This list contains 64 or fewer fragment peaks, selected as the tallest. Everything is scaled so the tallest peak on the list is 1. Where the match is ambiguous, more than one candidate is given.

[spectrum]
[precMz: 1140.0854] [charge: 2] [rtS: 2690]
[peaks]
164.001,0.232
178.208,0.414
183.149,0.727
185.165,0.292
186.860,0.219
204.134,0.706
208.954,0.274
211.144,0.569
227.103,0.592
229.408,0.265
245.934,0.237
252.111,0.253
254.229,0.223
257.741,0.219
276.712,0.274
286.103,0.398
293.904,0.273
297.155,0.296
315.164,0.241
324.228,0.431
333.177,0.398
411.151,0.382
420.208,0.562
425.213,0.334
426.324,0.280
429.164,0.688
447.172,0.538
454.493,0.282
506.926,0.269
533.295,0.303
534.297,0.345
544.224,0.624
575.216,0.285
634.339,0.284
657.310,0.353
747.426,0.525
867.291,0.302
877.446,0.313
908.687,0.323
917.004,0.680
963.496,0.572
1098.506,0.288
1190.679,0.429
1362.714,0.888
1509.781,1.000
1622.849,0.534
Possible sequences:
1. (ac)-TTSDPIIFGDKVTDLTLSEGK 0.90
Modified residues: acetylation on the N-terminus
Elemental formula: C100H163N23O37
Precursor mass error: -0.8 ppm
Protein's organism: Flavobacterium johnsoniae
Observed mass: 2278.156 Da
Explained peaks: 183.149 -> int PI-28 | 204.134 -> y2 | 211.144 -> int PI | 227.103 -> b2-18 | 315.164 -> y3-18 | 324.228 -> int PII | 333.177 -> y3 | 420.208 -> y4 | 429.164 -> b4-18 | 447.172 -> b4 | 533.295 -> y5 | 544.224 -> b5 | 634.339 -> y6 | 657.310 -> b6 | 747.426 -> y7 | 917.004 -> y17^2 | 963.496 -> y9 | 1362.714 -> y13 | 1509.781 -> y14 | 1622.849 -> y15

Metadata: Taxon: Flavobacterium johnsoniae UW101. Recorded for this sample: strain: UW101; extract: SDS-PAGE gel bands, trypsin digest. Protease for the digest: trypsin. MS/MS acquired on Orbitrap Fusion Lumos.